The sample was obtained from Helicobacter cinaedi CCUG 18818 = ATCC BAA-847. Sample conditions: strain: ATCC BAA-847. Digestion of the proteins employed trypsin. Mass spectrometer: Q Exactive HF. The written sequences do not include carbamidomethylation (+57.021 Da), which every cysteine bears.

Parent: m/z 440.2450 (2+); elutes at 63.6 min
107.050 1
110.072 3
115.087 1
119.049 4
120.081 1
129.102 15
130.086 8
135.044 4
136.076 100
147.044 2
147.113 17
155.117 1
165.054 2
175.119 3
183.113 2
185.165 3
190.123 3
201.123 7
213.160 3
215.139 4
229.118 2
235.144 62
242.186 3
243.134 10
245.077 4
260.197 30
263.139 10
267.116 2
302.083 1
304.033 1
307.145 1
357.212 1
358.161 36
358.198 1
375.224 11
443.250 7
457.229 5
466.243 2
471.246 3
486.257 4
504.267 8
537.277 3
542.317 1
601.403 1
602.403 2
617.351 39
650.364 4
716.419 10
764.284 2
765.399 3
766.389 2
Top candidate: YVLEDIK - 0.99
PTMs: none | Elemental formula: C41H66N8O13 | Calculated mass: 878.4749 Da | Share of listed intensity explained: 87% | Backbone bonds with an ion: 6 of 6 | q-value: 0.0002 | Protein match: Molybdate ABC transporter, periplasmic molybdate-binding protein (modA, A0AAI8MMB2) | Position in protein: 35-41 | Organism: Helicobacter cinaedi | Measured neutral mass: 878.475 Da | Stretches of unproven order: none
Identified fragments: y1 147.113; y2 260.197; y3 375.224; y4 504.267; y5 617.351; y6 716.419; b2 263.139; y1-H2O 129.102; y1-NH3 130.086; y2-H2O 242.186; y3-H2O 357.212; y3-NH3 358.198; y4-H2O 486.257; a2 235.144; VL-CO internal 185.165; DI-CO internal 201.123; VL internal 213.160; LE-CO internal 215.139; DI internal 229.118; LE internal 243.134; ED internal 245.077; LED internal 358.161; VLED internal 457.229; LEDI internal 471.246; Y immonium 136.076